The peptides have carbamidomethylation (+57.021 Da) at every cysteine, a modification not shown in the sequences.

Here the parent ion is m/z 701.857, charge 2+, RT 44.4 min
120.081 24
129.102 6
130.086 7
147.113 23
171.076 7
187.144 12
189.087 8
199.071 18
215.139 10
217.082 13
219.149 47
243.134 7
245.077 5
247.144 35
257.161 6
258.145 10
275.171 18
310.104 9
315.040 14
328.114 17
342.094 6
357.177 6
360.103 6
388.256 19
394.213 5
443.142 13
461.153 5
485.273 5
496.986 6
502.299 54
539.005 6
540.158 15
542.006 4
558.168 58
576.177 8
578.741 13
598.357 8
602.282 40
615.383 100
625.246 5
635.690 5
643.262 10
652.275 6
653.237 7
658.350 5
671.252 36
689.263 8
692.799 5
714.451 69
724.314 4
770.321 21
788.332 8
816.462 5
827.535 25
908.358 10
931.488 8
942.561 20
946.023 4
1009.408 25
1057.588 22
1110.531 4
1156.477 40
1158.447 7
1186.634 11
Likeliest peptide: ESEDDLVLNLQK [99%]
Monoisotopic mass: 1401.6987 Da; Matched intensity: 61%; Backbone bonds with an ion: 10 of 11; Measured neutral mass: 1401.699 Da
Peak labels: 147.11: y1; 275.17: y2; 388.26: y3; 502.30: y4; 615.38: y5; 714.45: y6; 827.54: y7; 942.56: y8; 1057.59: y9; 1186.63: y10; 217.08: b2; 461.15: b4; 576.18: b5; 689.26: b6; 788.33: b7; 129.10: y1-18; 130.09: y1-17; 257.16: y2-18; 258.15: y2-17; 485.27: y4-17; 598.36: y5-17; 199.07: b2-18; 328.11: b3-18; 443.14: b4-18; 558.17: b5-18; 671.25: b6-18; 770.32: b7-18; 1110.53: b10-18; 189.09: a2; 245.08: ED internal; 342.09: EDD-18 internal; 360.10: EDD internal

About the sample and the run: Origin (species): Homo sapiens. MS/MS fragmentation: HCD.